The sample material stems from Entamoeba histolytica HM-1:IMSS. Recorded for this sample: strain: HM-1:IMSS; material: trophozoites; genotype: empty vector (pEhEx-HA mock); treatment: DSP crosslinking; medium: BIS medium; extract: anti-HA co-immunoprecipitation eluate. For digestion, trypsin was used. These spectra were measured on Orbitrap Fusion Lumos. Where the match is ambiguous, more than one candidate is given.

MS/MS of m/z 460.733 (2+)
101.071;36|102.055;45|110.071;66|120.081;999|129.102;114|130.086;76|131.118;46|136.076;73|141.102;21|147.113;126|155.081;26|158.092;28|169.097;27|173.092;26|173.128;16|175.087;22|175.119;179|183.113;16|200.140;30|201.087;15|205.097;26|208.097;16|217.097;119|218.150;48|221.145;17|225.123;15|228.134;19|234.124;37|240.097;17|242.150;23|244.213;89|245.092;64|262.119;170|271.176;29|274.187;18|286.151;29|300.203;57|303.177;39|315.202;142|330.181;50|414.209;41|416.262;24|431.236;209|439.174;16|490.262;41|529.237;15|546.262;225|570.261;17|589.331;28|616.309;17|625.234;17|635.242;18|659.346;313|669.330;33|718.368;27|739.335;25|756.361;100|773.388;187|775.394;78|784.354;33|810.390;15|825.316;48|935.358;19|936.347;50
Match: FNLDQQR - very strong, 99%
PTMs: none
Formula: C39H61N13O13
Theoretical neutral mass: 919.4512 Da
Explained intensity: 60%
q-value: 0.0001
Source protein: WW domain-containing protein (EHI_188220, C4M196)
Taxon: Entamoeba histolytica
Precursor neutral mass: 919.451 Da
Fragment assignments: 101.071 [immonium Q] | 120.081 [immonium F] | 158.092 [y1-NH3] | 175.119 [y1] | 200.140 [int. NL-CO] | 228.134 [int. NL] | 234.124 [a2] | 245.092 [b2-NH3] | 262.119 [b2] | 286.151 [y2-NH3] | 303.177 [y2] | 330.181 [y5 2+] | 414.209 [y3-NH3] | 431.236 [y3] | 529.237 [y4-NH3] | 546.262 [y4] | 659.346 [y5] | 756.361 [y6-NH3] | 773.388 [y6]